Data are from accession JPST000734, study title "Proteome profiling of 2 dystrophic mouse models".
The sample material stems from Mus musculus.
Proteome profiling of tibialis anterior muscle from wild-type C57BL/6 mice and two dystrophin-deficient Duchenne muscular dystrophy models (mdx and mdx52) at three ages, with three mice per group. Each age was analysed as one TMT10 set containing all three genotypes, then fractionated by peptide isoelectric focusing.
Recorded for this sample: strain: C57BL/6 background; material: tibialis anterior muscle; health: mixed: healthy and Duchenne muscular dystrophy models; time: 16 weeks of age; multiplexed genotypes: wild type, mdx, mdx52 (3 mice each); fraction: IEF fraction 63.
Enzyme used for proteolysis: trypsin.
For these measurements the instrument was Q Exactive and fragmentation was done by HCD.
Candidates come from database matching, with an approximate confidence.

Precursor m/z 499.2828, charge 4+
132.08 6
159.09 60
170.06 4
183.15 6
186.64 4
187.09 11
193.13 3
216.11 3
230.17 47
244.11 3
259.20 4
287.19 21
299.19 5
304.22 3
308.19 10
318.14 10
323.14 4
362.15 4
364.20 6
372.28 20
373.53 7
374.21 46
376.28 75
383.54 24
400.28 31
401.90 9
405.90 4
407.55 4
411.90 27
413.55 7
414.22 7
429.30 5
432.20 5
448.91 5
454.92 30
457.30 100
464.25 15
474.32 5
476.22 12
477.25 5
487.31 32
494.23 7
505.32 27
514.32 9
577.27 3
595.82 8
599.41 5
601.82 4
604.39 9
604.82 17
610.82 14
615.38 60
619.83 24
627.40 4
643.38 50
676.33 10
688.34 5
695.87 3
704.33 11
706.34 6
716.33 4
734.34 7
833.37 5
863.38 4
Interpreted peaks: imm(W) (159.09), int. GW-CO (216.11), cleaved tag (230.17), int. GW (244.11), a1 (259.20), b1 (287.19), a2 (372.28), y1 (376.28), b2 (400.28), a3 (429.30), b3 (457.30), y6-H2O++ (477.25), y2-H2O (487.31), y2 (505.32), y3 (604.39), y9-H2O++ (610.82), a4 (615.38), y9++ (619.83), b4 (643.38)
Hits: {"[+229.1629]-GIGWIPIGSLEVEK[+229.1629], carrying a calcium ion in place of two protons (+37.947 Da) at an undetermined site": "90%"}